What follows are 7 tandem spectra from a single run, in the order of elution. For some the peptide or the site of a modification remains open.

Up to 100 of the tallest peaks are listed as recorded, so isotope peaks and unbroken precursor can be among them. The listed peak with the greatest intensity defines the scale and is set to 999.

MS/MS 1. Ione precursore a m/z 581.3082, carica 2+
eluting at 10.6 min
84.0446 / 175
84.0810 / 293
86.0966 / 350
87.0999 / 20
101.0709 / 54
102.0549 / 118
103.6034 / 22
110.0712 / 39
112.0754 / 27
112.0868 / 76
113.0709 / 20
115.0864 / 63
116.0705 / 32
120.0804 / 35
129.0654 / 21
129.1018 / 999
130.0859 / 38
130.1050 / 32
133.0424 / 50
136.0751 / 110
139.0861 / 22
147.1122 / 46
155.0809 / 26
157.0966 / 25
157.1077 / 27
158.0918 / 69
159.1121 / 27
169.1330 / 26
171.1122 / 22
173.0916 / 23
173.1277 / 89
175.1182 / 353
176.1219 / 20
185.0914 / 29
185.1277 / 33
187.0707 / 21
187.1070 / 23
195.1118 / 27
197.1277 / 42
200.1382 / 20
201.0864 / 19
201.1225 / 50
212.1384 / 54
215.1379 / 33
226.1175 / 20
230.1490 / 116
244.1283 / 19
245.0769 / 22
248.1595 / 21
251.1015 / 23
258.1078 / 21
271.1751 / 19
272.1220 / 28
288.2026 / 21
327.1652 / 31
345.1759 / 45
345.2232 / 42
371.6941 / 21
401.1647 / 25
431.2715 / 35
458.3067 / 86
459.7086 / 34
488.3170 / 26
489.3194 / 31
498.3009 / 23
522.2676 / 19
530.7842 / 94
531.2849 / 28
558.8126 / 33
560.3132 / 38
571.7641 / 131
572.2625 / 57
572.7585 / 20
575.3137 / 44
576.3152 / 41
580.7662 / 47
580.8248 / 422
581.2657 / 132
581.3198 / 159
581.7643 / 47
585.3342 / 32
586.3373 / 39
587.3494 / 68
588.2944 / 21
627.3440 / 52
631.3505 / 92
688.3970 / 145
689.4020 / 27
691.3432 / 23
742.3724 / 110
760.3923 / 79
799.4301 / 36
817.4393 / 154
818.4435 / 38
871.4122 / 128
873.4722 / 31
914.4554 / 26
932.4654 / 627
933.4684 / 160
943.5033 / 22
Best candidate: TKDETELGLR
Assignment confidence: 75%
Identified fragments: 175.1182 (y1), 288.2026 (y2), 345.2232 (y3), 458.3067 (y4), 587.3494 (y5), 688.3970 (y6), 817.4393 (y7), 932.4654 (y8), 530.7842 (y9²⁺), 230.1490 (b2), 345.1759 (b3), 157.1077 (y1-H2O), 158.0918 (y1-NH3), 271.1751 (y2-NH3), 799.4301 (y7-H2O), 914.4554 (y8-H2O), 522.2676 (y9-NH3²⁺), 212.1384 (b2-H2O), 327.1652 (b3-H2O), 84.0446 (immonium E-H2O), 84.0810 (immonium K-NH3), 86.0966 (immonium L/I), 102.0549 (immonium E), 112.0868 (immonium R-NH3), 87.0999 (immonium L/I isotope), 176.1219 (y1 isotope), 531.2849 (y9²⁺ isotope), 689.4020 (y6 isotope), 818.4435 (y7 isotope), 933.4684 (y8 isotope)

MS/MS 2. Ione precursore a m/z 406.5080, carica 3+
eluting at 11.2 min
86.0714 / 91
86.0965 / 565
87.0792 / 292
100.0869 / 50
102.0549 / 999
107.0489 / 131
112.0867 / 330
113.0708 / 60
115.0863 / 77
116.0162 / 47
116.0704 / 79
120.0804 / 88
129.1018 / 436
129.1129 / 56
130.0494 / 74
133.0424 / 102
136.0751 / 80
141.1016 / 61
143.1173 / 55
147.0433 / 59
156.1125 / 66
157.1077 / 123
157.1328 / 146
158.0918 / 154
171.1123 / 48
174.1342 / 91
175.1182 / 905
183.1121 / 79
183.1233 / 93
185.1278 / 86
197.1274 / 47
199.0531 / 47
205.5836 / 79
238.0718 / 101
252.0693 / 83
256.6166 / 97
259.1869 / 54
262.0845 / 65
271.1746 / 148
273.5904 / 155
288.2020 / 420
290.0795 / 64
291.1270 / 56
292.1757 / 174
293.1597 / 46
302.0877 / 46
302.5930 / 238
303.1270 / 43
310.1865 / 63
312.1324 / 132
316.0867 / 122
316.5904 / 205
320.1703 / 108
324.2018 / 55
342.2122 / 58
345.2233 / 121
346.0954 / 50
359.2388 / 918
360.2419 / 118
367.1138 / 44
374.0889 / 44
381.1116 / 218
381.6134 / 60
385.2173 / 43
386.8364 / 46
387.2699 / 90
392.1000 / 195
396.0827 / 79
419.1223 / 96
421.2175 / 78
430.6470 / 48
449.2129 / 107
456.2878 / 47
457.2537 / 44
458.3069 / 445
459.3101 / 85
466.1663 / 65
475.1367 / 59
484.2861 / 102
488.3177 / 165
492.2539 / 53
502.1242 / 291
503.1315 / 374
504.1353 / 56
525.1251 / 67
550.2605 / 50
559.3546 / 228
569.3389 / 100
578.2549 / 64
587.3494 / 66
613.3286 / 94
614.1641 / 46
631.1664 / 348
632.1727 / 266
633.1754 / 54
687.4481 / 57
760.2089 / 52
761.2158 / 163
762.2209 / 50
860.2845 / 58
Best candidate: RYEEEVALR and an iron(III) ion in place of three protons (+52.911 Da), position not fixed by the fragments
Assignment confidence: 90%
Identified fragments: 175.1182 (y1), 288.2020 (y2), 359.2388 (y3), 458.3069 (y4), 587.3494 (y5), 320.1703 (b2), 502.1242 (b3), 631.1664 (b4), 316.0867 (b4²⁺), 760.2089 (b5), 157.1077 (y1-H2O), 158.0918 (y1-NH3), 271.1746 (y2-NH3), 342.2122 (y3-NH3), 569.3389 (y5-H2O), 129.1129 (a1), 292.1757 (a2), 86.0965 (immonium L/I), 102.0549 (immonium E), 112.0867 (immonium R-NH3), 136.0751 (immonium Y), 360.2419 (y3 isotope), 459.3101 (y4 isotope), 632.1727 (b4 isotope), 633.1754 (b4 2nd isotope)

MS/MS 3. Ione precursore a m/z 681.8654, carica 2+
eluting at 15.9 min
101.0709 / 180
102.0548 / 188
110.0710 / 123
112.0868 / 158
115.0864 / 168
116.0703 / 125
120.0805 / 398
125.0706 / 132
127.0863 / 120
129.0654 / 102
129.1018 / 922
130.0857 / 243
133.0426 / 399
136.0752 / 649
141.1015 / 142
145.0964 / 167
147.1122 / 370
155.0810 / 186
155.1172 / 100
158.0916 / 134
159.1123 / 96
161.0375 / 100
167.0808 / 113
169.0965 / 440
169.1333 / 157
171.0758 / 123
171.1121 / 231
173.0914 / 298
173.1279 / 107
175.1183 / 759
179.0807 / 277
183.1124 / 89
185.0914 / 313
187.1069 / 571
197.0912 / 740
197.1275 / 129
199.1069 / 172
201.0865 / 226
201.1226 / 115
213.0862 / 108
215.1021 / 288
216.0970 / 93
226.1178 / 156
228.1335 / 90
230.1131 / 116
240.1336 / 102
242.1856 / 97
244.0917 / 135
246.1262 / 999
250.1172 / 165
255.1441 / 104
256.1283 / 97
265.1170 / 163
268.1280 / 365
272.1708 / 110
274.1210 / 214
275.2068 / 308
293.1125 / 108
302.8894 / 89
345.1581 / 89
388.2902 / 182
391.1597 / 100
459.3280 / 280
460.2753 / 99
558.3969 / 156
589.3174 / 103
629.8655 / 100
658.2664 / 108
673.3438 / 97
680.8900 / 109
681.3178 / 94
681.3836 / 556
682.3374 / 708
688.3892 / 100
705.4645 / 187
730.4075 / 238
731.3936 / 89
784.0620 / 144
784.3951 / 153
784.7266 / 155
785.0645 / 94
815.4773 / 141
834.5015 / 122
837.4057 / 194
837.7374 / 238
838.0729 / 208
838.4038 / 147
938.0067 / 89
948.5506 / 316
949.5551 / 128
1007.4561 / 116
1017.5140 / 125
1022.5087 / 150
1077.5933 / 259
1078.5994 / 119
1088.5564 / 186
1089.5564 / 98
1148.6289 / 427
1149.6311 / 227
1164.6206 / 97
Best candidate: (+26)-ATSENEFVALKK
Assignment confidence: 85%
Identified fragments: 147.1122 (y1), 275.2068 (y2), 388.2902 (y3), 459.3280 (y4), 558.3969 (y5), 705.4645 (y6), 834.5015 (y7), 948.5506 (y8), 1077.5933 (y9), 1164.6206 (y10), 199.1069 (b2), 658.2664 (b6), 129.1018 (y1-H2O), 130.0857 (y1-NH3), 268.1280 (b3-H2O), 171.1121 (a2), 391.1597 (int NEF), 102.0548 (immonium E), 120.0805 (immonium F), 949.5551 (y8 isotope), 1078.5994 (y9 isotope)

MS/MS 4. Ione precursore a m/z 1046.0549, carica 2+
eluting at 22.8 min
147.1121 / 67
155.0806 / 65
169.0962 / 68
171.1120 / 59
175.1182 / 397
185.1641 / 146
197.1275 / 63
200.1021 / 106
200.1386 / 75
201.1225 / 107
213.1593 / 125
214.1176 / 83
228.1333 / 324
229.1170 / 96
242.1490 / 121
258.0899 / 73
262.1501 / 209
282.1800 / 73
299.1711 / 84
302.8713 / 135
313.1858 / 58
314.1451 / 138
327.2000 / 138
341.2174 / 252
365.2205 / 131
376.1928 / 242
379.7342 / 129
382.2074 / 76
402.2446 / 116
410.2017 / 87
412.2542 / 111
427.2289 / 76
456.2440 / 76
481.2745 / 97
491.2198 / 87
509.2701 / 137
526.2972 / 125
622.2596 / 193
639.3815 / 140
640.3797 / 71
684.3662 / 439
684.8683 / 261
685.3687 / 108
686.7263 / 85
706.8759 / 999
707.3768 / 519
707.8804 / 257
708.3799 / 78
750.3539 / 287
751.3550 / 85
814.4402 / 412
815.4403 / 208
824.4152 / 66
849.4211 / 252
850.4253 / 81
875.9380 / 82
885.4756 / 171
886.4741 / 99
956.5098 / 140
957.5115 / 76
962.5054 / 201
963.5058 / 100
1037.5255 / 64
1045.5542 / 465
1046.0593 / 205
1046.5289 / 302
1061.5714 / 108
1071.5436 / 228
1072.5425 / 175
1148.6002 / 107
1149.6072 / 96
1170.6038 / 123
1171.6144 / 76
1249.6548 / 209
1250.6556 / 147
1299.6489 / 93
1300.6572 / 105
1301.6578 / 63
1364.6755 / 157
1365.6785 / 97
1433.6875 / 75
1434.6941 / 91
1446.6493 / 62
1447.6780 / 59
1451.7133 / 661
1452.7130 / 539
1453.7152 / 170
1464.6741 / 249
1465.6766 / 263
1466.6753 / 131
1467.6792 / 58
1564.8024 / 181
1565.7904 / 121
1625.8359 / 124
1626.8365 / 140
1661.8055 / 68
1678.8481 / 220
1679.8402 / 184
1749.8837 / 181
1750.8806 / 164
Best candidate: VLQANISDTSVIVKMDNSR picked at isotope +1
Assignment confidence: 99%
Identified fragments: 175.1182 (y1), 262.1501 (y2), 376.1928 (y3), 491.2198 (y4), 622.2596 (y5), 750.3539 (y6), 849.4211 (y7), 962.5054 (y8), 1061.5714 (y9), 1148.6002 (y10), 1249.6548 (y11), 1364.6755 (y12), 1451.7133 (y13), 1564.8024 (y14), 1678.8481 (y15), 1749.8837 (y16), 213.1593 (b2), 341.2174 (b3), 412.2542 (b4), 526.2972 (b5), 639.3815 (b6), 1434.6941 (y13-NH3), 1661.8055 (y15-NH3), 509.2701 (b5-NH3), 824.4152 (b8-NH3), 185.1641 (a2), 200.1021 (int QA), 200.1386 (int NI-CO), 201.1225 (int IS), 228.1333 (int NI), 242.1490 (int LQ), 299.1711 (int ANI), 313.1858 (int LQA), 314.1451 (int QAN), 427.2289 (int LQAN), 640.3797 (b6 isotope), 751.3550 (y6 isotope), 850.4253 (y7 isotope), 963.5058 (y8 isotope), 1149.6072 (y10 isotope), 1250.6556 (y11 isotope), 1365.6785 (y12 isotope), 1452.7130 (y13 isotope), 1453.7152 (y13 2nd isotope), 1679.8402 (y15 isotope), 1750.8806 (y16 isotope)

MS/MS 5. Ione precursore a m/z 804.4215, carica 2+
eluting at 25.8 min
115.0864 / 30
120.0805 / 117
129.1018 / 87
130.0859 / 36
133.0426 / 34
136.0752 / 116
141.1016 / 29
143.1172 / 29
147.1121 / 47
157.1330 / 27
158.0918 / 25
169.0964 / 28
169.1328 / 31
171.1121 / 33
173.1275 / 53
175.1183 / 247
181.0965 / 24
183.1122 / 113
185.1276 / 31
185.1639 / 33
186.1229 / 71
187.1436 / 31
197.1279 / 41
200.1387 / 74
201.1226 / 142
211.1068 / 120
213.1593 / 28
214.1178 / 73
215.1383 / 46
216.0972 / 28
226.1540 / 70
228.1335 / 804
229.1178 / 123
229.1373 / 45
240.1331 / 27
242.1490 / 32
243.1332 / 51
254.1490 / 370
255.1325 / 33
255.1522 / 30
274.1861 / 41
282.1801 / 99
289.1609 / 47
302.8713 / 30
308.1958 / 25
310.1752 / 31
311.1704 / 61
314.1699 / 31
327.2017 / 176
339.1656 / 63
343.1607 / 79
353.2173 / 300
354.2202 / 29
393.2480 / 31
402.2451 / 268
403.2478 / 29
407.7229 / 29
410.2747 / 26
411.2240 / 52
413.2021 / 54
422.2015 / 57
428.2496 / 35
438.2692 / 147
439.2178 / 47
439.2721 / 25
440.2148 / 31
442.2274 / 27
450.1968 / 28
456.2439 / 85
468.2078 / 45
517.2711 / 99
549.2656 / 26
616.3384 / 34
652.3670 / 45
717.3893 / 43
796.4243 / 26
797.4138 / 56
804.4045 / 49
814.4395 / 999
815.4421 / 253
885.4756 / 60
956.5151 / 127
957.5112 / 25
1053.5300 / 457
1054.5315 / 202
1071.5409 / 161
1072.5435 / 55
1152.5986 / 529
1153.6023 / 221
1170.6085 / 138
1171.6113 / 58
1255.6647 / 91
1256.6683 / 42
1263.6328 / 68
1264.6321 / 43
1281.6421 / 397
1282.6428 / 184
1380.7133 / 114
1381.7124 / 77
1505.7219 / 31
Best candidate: LNVEVD(-h2o)AAPTVDLNR
Assignment confidence: 90%
Identified fragments: 175.1183 (y1), 289.1609 (y2), 402.2451 (y3), 517.2711 (y4), 616.3384 (y5), 717.3893 (y6), 814.4395 (y7), 407.7229 (y7²⁺), 885.4756 (y8), 956.5151 (y9), 1053.5300 (y10), 1152.5986 (y11), 1281.6421 (y12), 1380.7133 (y13), 228.1335 (b2), 327.2017 (b3), 456.2439 (b4), 158.0918 (y1-NH3), 796.4243 (y7-H2O), 797.4138 (y7-NH3), 1263.6328 (y12-H2O), 211.1068 (b2-NH3), 310.1752 (b3-NH3), 439.2178 (b4-NH3), 200.1387 (a2), 428.2496 (a4), 141.1016 (int AP-CO), 169.0964 (int AP), 173.1275 (int TV-CO), 183.1122 (int TV-H2O), 186.1229 (int NV-CO), 201.1226 (int TV), 214.1178 (int NV), 229.1178 (int VE), 240.1331 (int AAP), 339.1656 (int VD(-h2o)AA), 343.1607 (int NVE), 413.2021 (int PTVD), 442.2274 (int NVEV), 229.1373 (b2 isotope), 403.2478 (y3 isotope), 815.4421 (y7 isotope), 957.5112 (y9 isotope), 1054.5315 (y10 isotope), 1153.6023 (y11 isotope), 1264.6321 (y12-H2O isotope), 1282.6428 (y12 isotope), 1381.7124 (y13 isotope)

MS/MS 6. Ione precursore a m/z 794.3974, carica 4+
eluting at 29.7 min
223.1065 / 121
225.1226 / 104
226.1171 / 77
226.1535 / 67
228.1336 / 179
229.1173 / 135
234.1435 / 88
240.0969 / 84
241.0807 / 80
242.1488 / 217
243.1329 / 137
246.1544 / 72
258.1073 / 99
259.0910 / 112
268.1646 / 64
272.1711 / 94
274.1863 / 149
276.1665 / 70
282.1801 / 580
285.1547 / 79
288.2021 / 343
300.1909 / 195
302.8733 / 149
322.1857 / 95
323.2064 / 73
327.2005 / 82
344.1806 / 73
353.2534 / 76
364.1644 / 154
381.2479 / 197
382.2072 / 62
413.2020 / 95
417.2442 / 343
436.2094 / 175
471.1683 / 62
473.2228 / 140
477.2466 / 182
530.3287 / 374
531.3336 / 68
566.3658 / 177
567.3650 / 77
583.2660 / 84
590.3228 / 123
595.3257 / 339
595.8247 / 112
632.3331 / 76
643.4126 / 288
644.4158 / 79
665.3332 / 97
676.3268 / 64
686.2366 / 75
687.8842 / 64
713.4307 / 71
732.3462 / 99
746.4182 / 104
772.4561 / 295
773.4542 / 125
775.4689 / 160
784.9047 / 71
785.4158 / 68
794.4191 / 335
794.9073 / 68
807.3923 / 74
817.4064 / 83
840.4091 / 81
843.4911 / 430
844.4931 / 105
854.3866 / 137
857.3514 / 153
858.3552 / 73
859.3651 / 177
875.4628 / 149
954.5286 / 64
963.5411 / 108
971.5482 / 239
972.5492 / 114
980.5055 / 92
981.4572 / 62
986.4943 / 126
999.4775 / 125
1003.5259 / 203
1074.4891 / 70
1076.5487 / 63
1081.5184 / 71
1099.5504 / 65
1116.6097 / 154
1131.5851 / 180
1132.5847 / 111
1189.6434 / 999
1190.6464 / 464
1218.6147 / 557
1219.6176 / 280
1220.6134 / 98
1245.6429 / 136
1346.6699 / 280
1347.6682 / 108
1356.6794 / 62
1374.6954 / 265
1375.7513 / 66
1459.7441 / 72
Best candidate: QTEELNK(fo)QVVSSSEQLQSC(cam)QAEIIELR
Assignment confidence: 85%
Identified fragments: 288.2021 (y2), 417.2442 (y3), 530.3287 (y4), 643.4126 (y5), 772.4561 (y6), 843.4911 (y7), 971.5482 (y8), 1131.5851 (y9), 1218.6147 (y10), 1346.6699 (y11), 1459.7441 (y12), 436.2094 (b7²⁺), 999.4775 (b8), 954.5286 (y8-NH3), 471.1683 (b4-NH3), 583.2660 (b5-H2O), 854.3866 (b7-NH3), 981.4572 (b8-H2O), 1081.5184 (b9-NH3), 327.2005 (int QVV), 473.2228 (int TEEL), 531.3336 (y4 isotope), 644.4158 (y5 isotope), 773.4542 (y6 isotope), 844.4931 (y7 isotope), 972.5492 (y8 isotope), 1132.5847 (y9 isotope), 1219.6176 (y10 isotope), 1220.6134 (y10 2nd isotope), 1347.6682 (y11 isotope)

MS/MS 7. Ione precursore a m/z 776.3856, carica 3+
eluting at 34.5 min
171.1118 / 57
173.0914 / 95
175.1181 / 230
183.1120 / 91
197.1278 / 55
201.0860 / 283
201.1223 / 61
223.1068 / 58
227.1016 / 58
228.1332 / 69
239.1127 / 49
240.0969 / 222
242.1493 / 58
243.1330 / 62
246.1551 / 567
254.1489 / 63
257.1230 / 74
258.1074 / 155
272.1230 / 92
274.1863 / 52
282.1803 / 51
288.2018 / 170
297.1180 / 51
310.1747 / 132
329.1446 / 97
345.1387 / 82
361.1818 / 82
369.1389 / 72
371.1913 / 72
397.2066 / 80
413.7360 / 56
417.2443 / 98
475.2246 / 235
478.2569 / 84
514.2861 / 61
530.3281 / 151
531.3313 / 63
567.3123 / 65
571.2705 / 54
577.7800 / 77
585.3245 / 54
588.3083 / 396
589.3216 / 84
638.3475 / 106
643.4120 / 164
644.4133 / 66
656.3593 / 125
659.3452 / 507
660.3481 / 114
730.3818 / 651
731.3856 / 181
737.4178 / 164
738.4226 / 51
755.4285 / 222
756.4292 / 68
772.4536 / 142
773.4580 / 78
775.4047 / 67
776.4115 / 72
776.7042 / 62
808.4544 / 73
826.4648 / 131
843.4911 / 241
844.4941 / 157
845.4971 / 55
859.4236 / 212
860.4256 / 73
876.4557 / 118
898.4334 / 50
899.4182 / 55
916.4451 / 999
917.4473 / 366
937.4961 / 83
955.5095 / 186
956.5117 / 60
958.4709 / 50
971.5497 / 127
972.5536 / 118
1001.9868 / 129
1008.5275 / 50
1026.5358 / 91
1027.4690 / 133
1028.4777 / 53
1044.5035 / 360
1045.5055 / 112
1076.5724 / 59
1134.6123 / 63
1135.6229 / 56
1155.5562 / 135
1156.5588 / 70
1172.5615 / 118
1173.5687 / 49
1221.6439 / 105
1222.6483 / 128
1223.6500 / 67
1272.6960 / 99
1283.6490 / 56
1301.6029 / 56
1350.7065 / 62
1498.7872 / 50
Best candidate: (ac)-TKLEAAVAEAEQQGEAALNDAR
Assignment confidence: 90%
Identified fragments: 175.1181 (y1), 246.1551 (y2), 361.1818 (y3), 475.2246 (y4), 588.3083 (y5), 659.3452 (y6), 730.3818 (y7), 859.4236 (y8), 916.4451 (y9), 1044.5035 (y10), 1172.5615 (y11), 1301.6029 (y12), 514.2861 (b4), 585.3245 (b5), 656.3593 (b6), 755.4285 (b7), 826.4648 (b8), 413.7360 (b8²⁺), 955.5095 (b9), 478.2569 (b9²⁺), 1026.5358 (b10), 1283.6490 (b12), 898.4334 (y9-H2O), 899.4182 (y9-NH3), 1027.4690 (y10-NH3), 577.7800 (y11-H2O²⁺), 254.1489 (b2-H2O), 567.3123 (b5-H2O), 638.3475 (b6-H2O), 737.4178 (b7-H2O), 808.4544 (b8-H2O), 937.4961 (b9-H2O), 1008.5275 (b10-H2O), 171.1118 (int AV), 173.0914 (int EA-CO), 201.0860 (int EA), 228.1332 (int LN), 240.0969 (int EQ-H2O), 242.1493 (int AAV), 243.1330 (int LE), 257.1230 (int QQ), 258.1074 (int EQ), 272.1230 (int EAA), 329.1446 (int AEQ), 371.1913 (int EAAV), 660.3481 (y6 isotope), 731.3856 (y7 isotope), 738.4226 (b7-H2O isotope), 756.4292 (b7 isotope), 860.4256 (y8 isotope), 917.4473 (y9 isotope), 956.5117 (b9 isotope), 1028.4777 (y10-NH3 isotope), 1045.5055 (y10 isotope), 1173.5687 (y11 isotope)

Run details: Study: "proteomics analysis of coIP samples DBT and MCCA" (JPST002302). Taxonomy: Mus musculus. Experimental condition: genotype: wild type; treatment: anti-MCCA antibody pull-down. Digestion enzyme: trypsin. Instrument used: Q Exactive. Fragmentation used: HCD.